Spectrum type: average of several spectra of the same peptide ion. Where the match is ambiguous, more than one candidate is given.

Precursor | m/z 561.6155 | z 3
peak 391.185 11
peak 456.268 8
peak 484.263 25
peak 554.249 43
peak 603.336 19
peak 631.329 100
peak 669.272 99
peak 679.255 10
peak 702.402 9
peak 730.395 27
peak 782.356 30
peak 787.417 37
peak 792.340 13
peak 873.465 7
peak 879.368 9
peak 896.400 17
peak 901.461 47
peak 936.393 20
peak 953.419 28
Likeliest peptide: MRPVFVGNLDYDTR 99%
Share of listed intensity explained: 96%
Backbone bonds with an ion: 8 of 13
Stretches of unproven order: M1-V4, D12-R14
Ions assigned: 391.185 [y3] | 456.268 [a4] | 484.263 [b4] | 554.249 [y4] | 603.336 [a5] | 631.329 [b5] | 669.272 [y5] | 702.402 [a6] | 730.395 [b6] | 782.356 [y6] | 787.417 [b7] | 873.465 [a8] | 879.368 [y7-NH3] | 896.400 [y7] | 901.461 [b8] | 936.393 [y8-NH3] | 953.419 [y8]

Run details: In terms of species, the sample is from Zea mays. The peptide ions were fragmented by CID.